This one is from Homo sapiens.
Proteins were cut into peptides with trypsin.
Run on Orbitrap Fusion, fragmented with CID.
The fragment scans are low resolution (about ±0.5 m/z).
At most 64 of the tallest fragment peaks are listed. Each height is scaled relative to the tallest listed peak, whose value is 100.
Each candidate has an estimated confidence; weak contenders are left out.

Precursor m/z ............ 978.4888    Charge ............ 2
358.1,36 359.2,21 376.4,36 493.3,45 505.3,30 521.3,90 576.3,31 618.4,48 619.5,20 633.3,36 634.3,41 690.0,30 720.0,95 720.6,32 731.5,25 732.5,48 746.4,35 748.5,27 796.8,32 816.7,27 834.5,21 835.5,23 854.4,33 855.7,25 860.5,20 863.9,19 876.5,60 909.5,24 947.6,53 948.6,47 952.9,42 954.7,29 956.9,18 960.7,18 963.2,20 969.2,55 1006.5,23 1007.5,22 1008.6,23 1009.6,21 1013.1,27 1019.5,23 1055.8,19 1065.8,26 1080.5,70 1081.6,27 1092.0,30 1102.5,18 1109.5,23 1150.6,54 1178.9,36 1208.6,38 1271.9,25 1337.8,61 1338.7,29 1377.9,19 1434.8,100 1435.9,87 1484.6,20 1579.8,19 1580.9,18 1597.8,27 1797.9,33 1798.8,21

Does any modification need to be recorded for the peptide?
Affirmative: a TMT 6/10/11-plex tag on the N-terminus.

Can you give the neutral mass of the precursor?
In daltons, 1954.963, from (m/z − 1.00728) × 2.

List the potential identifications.
1. [TMT6plex]-EIFEQPESVFNTMR | very high, 99%

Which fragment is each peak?
521.3 -> y4; 748.5 -> b4; 854.4 -> y7; 876.5 -> b5; 969.2 -> precursor-H2O++; 1080.5 -> y9; 1081.6 -> y9 iso1; 1102.5 -> b7; 1208.6 -> y10; 1337.8 -> y11; 1338.7 -> y11 iso1; 1484.6 -> y12; 1579.8 -> y13-H2O; 1580.9 -> y13-H2O iso1; 1597.8 -> y13

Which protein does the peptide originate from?
Glutamine--fructose-6-phosphate aminotransferase [isomerizing] 2 (GFPT2, O94808), residues 329 to 342.

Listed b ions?
b4, b5 and b7.

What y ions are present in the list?
y4, y7, y9, y10, y11, y12 and y13.

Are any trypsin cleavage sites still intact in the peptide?
There are none.